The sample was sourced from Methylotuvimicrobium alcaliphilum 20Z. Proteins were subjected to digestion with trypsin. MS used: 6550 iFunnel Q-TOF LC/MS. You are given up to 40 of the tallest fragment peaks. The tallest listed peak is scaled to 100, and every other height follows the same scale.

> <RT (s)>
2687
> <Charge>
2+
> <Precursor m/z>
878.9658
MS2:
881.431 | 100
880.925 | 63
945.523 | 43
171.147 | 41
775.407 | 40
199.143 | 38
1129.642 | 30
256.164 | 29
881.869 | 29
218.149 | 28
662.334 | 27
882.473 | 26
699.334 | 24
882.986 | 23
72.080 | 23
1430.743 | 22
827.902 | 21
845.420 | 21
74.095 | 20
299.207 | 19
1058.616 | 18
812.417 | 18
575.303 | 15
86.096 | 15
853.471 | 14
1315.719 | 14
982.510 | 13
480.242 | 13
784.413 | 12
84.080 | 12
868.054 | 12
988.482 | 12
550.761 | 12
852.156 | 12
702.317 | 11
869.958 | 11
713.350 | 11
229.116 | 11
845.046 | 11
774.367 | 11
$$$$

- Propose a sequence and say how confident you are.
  {"VVGADGEALGIISIDEAK": "near certain"}

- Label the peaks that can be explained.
  945.523 -> y9 | 171.147 -> a2 | 775.407 -> y7 | 199.143 -> b2 | 1129.642 -> y11 | 256.164 -> b3 | 218.149 -> y2 | 662.334 -> y6 | 699.334 -> b8 | 72.080 -> imm V | 1430.743 -> y14 | 1058.616 -> y10 | 812.417 -> b9 | 575.303 -> y5 | 86.096 -> imm L/I | 1315.719 -> y13 | 982.510 -> b11 | 784.413 -> a9 | 84.080 -> imm K-NH3 | 869.958 -> parent-H2O++ | 229.116 -> int. ID